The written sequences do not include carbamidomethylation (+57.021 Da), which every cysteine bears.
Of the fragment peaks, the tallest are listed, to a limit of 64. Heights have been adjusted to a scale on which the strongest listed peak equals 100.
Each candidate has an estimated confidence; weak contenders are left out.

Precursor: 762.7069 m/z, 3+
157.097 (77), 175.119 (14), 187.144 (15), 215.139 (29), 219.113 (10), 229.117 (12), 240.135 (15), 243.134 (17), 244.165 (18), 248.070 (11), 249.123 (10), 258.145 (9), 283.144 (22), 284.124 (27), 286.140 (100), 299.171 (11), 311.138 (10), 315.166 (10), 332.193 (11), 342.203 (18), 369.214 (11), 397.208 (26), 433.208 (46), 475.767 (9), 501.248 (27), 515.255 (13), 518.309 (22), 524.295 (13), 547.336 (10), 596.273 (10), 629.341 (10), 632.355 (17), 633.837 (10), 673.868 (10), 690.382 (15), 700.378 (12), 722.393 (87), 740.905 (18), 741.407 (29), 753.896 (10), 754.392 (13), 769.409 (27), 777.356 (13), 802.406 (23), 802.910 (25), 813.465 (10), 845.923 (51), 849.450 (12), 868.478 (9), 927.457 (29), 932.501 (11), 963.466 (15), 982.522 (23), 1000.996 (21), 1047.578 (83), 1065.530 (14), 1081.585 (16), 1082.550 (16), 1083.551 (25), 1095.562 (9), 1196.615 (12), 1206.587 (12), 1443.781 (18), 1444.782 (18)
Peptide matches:
- [+43.0058]-LEFYSCPGEIPHLAKPCPK - probable, 90%
Calculated monoisotopic mass: 2285.0973 Da | Cleavages seen: 14 of 18 | Protein: Uncharacterized protein (NEMVEDRAFT_v1g247592, A7SV43)
Fragment matches:
244.165	y2
501.248	y4
629.341	y5
700.378	y6
813.465	y7
475.767	y8^2+
1047.578	y9
524.295	y9^2+
673.868	y12^2+
1443.781	y13
722.393	y13^2+
802.406	y14^2+
845.923	y15^2+
927.457	y16^2+
1000.996	y17^2+
157.097	b1
286.140	b2
433.208	b3
596.273	b4
258.145	a2
215.139	internal EI-28
243.134	internal EI
248.070	internal SC
283.144	internal FY-28
284.124	internal PGE
311.138	internal FY
397.208	internal PGEI
547.336	internal PHLAK
802.910	y14^2+ isotope
1444.782	y13 isotope

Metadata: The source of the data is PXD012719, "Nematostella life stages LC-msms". The sample under study is from Nematostella vectensis. For digestion, trypsin was used. Note that the data were acquired on Q Exactive with HCD fragmentation.